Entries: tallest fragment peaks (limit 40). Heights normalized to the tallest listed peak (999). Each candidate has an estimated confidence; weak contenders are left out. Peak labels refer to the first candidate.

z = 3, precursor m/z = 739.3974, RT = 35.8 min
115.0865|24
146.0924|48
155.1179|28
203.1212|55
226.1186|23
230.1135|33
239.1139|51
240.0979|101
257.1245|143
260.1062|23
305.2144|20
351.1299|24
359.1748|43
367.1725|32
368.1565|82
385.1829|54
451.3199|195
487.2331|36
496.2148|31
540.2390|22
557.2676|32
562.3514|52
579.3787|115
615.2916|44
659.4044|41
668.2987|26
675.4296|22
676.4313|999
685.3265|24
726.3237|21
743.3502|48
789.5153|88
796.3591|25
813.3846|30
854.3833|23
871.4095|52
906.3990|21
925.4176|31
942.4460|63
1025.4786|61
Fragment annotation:
- 451.3199: y1+ +K[+304.2071]
- 579.3787: y2+ +Q
- 676.4313: y3+ +P
- 789.5153: y4+ +L
- 359.1748: b3+ +VMQ
- 487.2331: b4+ +Q
- 615.2916: b5+ +Q
- 743.3502: b6+ +Q
- 871.4095: b7+ +Q
- 942.4460: b8+ +A
- 562.3514: y2-NH3+
- 659.4044: y3-NH3+
- 726.3237: b6-NH3+
- 854.3833: b7-NH3+
- 925.4176: b8-NH3+
- 1025.4786: b9-H2O+
- 203.1212: a2+
- 226.1186: int. PQ
- 230.1135: int. TQ
- 257.1245: int. QQ
- 260.1062: int. MQ
- 385.1829: int. QQQ
- 305.2144: intact tag
Top candidate: VMQQQQQATQQQLPQK[+304.2071] 0.99
Mods: a TMTpro tag on K16
Calculated mass: 2215.1704 Da
Explained intensity: 78%
Bond coverage: 10 of 15
Protein: Splicing factor 3A subunit 1 (Sf3a1, D3ZQM0)
Protein positions: 116-131
Protein's organism: Rattus norvegicus
Neutral mass: 2215.170 Da
Residues whose order the peaks leave open: V1-Q3, T9-Q12

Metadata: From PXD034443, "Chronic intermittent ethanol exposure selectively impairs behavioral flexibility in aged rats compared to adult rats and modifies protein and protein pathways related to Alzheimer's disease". The specimen is from Rattus norvegicus. The sample: material: hippocampus; time: young adult (8 weeks old at start); tmt mix: ethanol gavage and water gavage rats; fraction: 18. Protease: trypsin. The instrument was Q Exactive HF.